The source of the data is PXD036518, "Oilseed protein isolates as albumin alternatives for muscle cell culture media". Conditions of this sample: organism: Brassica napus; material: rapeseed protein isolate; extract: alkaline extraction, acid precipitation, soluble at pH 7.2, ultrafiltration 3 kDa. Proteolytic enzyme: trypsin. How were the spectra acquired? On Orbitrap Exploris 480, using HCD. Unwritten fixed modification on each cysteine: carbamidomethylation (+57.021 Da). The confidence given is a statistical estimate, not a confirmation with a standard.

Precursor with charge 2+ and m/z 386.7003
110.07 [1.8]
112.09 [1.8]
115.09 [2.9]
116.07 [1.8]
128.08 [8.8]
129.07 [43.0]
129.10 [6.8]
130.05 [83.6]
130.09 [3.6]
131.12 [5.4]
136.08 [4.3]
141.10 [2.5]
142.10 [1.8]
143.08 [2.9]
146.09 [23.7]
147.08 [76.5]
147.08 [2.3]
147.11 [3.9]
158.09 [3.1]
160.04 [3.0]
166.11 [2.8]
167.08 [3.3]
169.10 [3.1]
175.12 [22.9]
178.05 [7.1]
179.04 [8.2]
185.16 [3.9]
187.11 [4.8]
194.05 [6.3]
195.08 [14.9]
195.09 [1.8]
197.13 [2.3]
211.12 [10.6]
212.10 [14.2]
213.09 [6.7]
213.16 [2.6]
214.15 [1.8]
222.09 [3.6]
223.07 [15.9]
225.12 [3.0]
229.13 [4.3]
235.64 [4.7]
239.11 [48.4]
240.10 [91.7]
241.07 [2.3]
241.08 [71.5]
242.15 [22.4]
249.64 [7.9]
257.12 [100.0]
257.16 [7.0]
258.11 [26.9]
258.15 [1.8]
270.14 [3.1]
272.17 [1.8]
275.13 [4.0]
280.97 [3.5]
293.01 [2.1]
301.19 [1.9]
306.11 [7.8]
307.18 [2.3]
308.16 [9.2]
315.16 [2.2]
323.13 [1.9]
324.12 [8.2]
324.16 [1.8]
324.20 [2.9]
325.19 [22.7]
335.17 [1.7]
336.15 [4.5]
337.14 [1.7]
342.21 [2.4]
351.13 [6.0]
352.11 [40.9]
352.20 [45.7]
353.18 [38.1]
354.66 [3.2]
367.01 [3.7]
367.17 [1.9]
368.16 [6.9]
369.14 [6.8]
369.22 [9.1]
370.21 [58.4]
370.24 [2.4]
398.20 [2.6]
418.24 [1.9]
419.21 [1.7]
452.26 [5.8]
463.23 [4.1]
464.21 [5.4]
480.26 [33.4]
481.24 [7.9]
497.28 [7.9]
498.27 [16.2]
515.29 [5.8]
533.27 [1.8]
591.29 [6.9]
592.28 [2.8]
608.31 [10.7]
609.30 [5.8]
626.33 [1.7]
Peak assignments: a2 (115.09) | y1-H2O (129.07) | y1-NH3 (130.05) | b2 (143.08) | y1 (147.08) | a3 (214.15) | b3 (242.15) | y2-H2O (257.12) | y2-NH3 (258.11) | y2 (275.13) | a4 (342.21) | b4-H2O (352.20) | b4-NH3 (353.18) | b4 (370.21) | b5-H2O (480.26) | b5-NH3 (481.24) | b5 (498.27) | b6-H2O (608.31) | b6-NH3 (609.30) | b6 (626.33)
Possible peptides:
  AAVQQQQ - 0.90
Theoretical neutral mass: 771.3875 Da
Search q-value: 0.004